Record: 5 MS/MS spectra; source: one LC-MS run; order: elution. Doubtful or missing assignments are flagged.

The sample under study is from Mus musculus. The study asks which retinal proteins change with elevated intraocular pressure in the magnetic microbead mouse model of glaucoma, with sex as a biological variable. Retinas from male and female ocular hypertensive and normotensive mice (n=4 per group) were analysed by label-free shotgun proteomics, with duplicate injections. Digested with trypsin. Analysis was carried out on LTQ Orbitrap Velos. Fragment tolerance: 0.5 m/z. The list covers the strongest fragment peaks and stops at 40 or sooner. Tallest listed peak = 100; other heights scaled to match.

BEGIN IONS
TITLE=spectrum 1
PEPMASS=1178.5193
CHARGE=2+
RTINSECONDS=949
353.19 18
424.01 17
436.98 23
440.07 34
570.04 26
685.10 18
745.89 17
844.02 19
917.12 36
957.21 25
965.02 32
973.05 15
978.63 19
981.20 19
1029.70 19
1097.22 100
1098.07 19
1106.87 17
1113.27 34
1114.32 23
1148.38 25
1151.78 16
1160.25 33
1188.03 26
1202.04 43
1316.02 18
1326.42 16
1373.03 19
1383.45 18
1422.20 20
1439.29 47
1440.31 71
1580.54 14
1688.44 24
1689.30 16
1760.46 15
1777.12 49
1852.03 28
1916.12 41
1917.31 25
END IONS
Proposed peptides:
- [Acetyl]-ADGDSGSERGGGGGGGGGPGGFQPAPR, 90%
Monoisotopic mass: 2355.0224 Da | Cleavages seen: 7 of 26 | Species: Mus musculus
Identified fragments: y4 at 440.07 | b9 at 917.12 | b10-NH3 at 957.21 | y10-H2O at 965.02 | y23 2+ at 978.63 | y12 at 1097.22 | y12 iso1 at 1098.07 | b14 at 1202.04 | b16 at 1316.02 | b17 at 1373.03 | y18-NH3 at 1422.20 | y18 at 1439.29 | a22 at 1760.46

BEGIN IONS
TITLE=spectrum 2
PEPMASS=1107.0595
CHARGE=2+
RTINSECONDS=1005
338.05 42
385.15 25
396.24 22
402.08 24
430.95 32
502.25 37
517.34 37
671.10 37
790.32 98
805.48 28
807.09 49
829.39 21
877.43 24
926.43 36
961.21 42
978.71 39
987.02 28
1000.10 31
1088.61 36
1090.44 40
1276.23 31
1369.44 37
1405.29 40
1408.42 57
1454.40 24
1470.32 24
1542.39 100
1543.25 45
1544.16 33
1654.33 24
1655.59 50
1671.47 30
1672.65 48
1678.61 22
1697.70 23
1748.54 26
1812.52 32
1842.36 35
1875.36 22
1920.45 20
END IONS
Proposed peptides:
- KFPGIKHEYQANGPEDLNR, 90%
Monoisotopic mass: 2212.1025 Da | Cleavages seen: 5 of 18 | Species: Mus musculus
Identified fragments: y3 at 402.08 | b6 at 671.10 | b7-H2O at 790.32 | y11 at 1276.23 | y12 at 1405.29 | b13 at 1470.32 | y13 at 1542.39 | y13 iso1 at 1543.25 | b15-H2O at 1678.61 | y17-NH3 at 1920.45

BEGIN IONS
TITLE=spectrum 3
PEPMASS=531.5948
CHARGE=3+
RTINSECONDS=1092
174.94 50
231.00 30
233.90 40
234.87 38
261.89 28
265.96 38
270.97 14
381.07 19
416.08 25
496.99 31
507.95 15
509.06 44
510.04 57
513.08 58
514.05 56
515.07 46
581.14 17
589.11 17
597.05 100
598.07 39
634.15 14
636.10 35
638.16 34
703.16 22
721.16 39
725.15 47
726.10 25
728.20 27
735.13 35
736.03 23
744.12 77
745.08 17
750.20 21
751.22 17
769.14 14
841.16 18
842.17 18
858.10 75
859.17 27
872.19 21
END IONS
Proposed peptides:
- HPDASVNFSEFSKK, 45%
- KHPDASVNFSEFSK, 40%
- KHPDSSVNFAEFSK, 5%
More than one sequence is compatible with the scan.
Identified fragments, taking the likeliest candidate: b5 at 507.95 | y4 at 509.06 | b6-H2O at 589.11 | y5 at 638.16 | b7-H2O at 703.16 | b7 at 721.16 | y6 at 725.15 | y6 iso1 at 726.10 | y13 2+ at 728.20 | y7 at 872.19

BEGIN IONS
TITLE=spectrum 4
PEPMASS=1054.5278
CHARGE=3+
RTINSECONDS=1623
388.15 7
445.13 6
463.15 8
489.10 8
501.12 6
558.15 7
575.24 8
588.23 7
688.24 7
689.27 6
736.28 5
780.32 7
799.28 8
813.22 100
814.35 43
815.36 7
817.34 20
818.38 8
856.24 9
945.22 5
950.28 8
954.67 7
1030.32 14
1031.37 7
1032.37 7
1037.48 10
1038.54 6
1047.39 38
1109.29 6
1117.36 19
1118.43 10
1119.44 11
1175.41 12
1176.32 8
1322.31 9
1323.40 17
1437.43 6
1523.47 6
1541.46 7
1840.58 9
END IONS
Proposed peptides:
- GLQYLLEKGDYKDNSDFGAPHPQVQSVR, 99%
Monoisotopic mass: 3160.5578 Da | Cleavages seen: 13 of 27 | Species: Mus musculus
Identified fragments: b4-NH3 at 445.13 | y4 at 489.10 | b5-NH3 at 558.15 | b5 at 575.24 | b6 at 688.24 | b7-H2O at 799.28 | y7 at 813.22 | y7 iso1 at 814.35 | b7 at 817.34 | b7 iso1 at 818.38 | b8 at 945.22 | y8 at 950.28 | y9-NH3 at 1030.32 | y9-NH3 iso1 at 1031.37 | y9 at 1047.39 | y20 2+ at 1109.29 | b10 at 1117.36 | y11 at 1175.41 | y11 iso1 at 1176.32 | y12 at 1322.31 | y13 at 1437.43 | b13 at 1523.47

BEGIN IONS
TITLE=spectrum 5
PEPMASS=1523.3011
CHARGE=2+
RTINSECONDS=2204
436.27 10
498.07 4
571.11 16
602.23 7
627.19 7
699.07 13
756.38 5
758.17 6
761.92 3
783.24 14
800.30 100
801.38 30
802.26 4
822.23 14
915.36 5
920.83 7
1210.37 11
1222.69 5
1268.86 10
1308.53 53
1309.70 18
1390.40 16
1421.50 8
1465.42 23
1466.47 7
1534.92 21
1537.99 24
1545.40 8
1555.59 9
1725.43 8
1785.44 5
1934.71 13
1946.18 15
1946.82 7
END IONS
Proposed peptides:
- EATESFASDPILYRPVAVALDTKGPEIR, 90%
Monoisotopic mass: 3044.5819 Da | Cleavages seen: 6 of 27 | Species: Mus musculus
Identified fragments: y5 at 571.11 | y6 at 699.07 | y7-NH3 at 783.24 | y7 at 800.30 | y7 iso1 at 801.38 | y8 at 915.36 | y24 2+ at 1308.53 | b18 at 1946.82